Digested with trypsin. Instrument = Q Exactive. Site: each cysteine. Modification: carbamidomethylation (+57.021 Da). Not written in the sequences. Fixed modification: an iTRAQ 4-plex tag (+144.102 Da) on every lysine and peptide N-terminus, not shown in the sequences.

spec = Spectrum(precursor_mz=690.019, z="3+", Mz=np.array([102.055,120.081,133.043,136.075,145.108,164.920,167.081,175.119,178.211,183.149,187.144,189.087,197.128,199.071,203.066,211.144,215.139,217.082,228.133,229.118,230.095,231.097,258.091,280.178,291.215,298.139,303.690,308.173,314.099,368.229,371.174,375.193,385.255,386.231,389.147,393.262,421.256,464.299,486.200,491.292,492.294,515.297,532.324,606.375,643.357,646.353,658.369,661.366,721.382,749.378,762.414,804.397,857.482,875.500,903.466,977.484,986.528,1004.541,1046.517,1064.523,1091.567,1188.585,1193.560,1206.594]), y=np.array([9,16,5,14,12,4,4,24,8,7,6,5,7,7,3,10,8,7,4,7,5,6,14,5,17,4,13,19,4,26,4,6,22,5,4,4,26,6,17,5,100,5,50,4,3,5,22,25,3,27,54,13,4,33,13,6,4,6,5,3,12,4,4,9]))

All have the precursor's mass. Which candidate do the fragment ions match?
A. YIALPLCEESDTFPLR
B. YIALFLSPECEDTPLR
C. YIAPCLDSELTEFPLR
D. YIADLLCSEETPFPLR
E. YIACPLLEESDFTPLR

Pick C, YIAPCLDSELTEFPLR. Looking at matched b and y ions, we get 6 for A, 5 for B, 16 for C, 6 for D and 7 for E.

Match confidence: 99%
Annotated peaks:
  175.119 y1
  385.255 y3
  532.324 y4
  661.366 y5
  762.414 y6
  875.500 y7
  1004.541 y8
  1091.567 y9
  1206.594 y10
  308.173 b1
  421.256 b2
  492.294 b3
  749.378 b5
  977.484 b7
  1064.523 b8
  1193.560 b9
  368.229 y3-NH3
  515.297 y4-NH3
  643.357 y5-H2O
  857.482 y7-H2O
  986.528 y8-H2O
  1188.585 y10-H2O
  1046.517 b8-H2O
  280.178 a1
  393.262 a2
  464.299 a3
  721.382 a5
  183.149 internal-PL-CO
  187.144 internal-LT-CO
  189.087 internal-SE-CO
  197.128 internal-LT-H2O
  199.071 internal-SE-H2O
  203.066 internal-DS
  211.144 internal-PL
  215.139 internal-LT
  217.082 internal-SE
  229.118 internal-LD
  230.095 internal-PC-CO
  231.097 internal-TE
  258.091 internal-PC
  371.174 internal-PCL
  389.147 internal-CLD
  486.200 internal-PCLD
  102.055 immonium E
  120.081 immonium F
  133.043 immonium C(cam)
  136.075 immonium Y
  145.108 cleaved tag